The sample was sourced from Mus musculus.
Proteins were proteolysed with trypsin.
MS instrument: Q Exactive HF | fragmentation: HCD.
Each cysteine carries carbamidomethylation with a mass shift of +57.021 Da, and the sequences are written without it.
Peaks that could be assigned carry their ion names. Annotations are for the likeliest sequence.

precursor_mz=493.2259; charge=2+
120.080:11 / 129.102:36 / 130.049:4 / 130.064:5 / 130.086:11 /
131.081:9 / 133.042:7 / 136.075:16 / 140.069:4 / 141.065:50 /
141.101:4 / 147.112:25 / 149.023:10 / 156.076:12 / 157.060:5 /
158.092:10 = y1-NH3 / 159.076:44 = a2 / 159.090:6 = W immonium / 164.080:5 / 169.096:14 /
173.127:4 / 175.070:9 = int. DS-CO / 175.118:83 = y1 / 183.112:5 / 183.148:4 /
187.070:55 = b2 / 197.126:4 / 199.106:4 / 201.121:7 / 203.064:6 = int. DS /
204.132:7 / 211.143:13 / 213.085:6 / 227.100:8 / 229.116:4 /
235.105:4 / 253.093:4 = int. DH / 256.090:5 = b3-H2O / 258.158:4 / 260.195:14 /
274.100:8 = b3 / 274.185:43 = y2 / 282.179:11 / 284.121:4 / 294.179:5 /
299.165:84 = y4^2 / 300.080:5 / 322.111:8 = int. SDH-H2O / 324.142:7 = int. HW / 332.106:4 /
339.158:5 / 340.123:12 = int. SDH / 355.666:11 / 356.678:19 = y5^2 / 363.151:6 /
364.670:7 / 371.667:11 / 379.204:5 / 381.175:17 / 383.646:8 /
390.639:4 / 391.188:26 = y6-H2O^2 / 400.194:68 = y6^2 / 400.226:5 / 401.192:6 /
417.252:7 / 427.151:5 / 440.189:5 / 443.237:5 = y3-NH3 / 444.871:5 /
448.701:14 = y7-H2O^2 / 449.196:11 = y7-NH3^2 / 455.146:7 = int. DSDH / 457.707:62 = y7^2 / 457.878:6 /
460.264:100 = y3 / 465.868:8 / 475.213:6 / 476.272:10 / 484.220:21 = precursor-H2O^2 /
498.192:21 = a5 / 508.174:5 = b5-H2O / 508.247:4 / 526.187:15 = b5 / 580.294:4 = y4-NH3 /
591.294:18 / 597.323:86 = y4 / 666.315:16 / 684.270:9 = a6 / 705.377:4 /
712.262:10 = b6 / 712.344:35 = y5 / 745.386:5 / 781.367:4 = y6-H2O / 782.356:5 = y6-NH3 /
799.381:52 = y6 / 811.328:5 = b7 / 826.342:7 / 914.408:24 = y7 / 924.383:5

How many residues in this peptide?
Residue count: 8.

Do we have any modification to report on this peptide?
No modifications to list.

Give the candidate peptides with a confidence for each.
  ADSDHWVR, probability 0.99